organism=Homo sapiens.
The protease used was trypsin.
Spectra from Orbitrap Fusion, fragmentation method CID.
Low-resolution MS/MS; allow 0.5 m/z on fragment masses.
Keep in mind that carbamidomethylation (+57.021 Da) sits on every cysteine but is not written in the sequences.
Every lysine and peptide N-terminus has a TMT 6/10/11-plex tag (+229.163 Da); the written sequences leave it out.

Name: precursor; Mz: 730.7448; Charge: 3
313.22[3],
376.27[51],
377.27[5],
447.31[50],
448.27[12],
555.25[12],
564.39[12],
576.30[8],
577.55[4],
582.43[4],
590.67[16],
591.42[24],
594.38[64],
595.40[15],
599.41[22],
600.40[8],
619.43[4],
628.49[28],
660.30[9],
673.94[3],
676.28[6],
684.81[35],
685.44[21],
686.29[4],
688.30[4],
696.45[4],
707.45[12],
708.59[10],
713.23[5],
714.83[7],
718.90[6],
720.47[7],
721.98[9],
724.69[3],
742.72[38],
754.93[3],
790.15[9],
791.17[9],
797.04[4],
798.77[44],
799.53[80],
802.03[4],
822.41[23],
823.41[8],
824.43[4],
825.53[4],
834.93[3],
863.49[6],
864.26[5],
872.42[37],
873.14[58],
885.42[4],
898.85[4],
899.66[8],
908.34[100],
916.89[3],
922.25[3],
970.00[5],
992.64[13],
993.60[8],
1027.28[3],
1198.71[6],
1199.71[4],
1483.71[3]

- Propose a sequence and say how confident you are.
  AALNPESNTAGLDIFAK
How sure: near certain

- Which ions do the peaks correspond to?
  b16++ at 908.34; y3+ at 594.38; y1+ at 376.27; y2+ at 447.31; b14++ at 798.77; b13++ at 742.72; b15++ at 872.42; b12++ at 684.81; b11++ at 628.49; y5+ at 822.41; b4+ at 599.41; b10-H2O++ at 590.67; y3+ iso1 at 595.40; y7+ at 992.64; b9++ at 564.39; y2+ iso1 at 448.27; y4+ at 707.45; b9-H2O++ at 555.25; b14-H2O++ at 790.15; y5+ iso1 at 823.41; y7+ iso1 at 993.60; b4+ iso1 at 600.40; y3-H2O+ at 576.30; b10+ at 1198.71; b15-H2O++ at 863.49; y1+ iso1 at 377.27; b6+ at 825.53; b10+ iso1 at 1199.71; b4-NH3+ at 582.43; b11-H2O++ at 619.43; b5+ at 696.45; b13+ at 1483.71

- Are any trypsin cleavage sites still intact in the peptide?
  None.

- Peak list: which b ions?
  b4, b5, b6, b9, b10, b11, b12, b13, b14, b15 and b16.

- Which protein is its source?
  Chloride intracellular channel protein 1 (CLIC1, O00299), residues 97 to 113.

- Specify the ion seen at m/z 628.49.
  m/z 628.49 is due to b11++, that is, the first 11 residues (AALNPESNTAG), charge 2+.